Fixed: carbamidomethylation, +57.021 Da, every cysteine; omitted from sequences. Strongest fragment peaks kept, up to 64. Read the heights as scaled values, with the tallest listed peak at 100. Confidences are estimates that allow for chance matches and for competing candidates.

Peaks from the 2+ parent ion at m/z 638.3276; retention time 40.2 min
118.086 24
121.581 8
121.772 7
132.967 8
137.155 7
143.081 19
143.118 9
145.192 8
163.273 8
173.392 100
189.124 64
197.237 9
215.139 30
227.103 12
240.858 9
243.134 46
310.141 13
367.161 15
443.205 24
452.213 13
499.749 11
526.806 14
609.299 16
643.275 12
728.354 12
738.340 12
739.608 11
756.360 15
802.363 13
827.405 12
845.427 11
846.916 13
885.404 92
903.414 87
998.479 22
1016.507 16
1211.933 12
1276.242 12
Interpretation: IEFEGPETIAAV
Posterior probability: 99%
Mods: none
Precursor error: +1.0 ppm
Intensity explained: 52%
Cleavages seen: 6 of 11
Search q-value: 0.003
Measured neutral mass: 1274.641 Da
Residues whose order the peaks leave open: I1-E2, F3-E7
Labelled peaks:
| m/z | ion |
|---|---|
| 118.086 | y1 |
| 189.124 | y2 |
| 243.134 | b2 |
| 802.363 | b7 |
| 903.414 | b8 |
| 1016.507 | b9 |
| 885.404 | b8-H2O |
| 998.479 | b9-H2O |
| 215.139 | a2 |
| 143.081 | internal-AA |
| 227.103 | internal-PE |

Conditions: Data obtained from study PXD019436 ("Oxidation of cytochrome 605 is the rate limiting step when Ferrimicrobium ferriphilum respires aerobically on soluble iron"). The sample was sourced from Ferrimicrobium acidiphilum DSM 19497. The protease here was trypsin. Instrument = Orbitrap Fusion; fragmentation = HCD.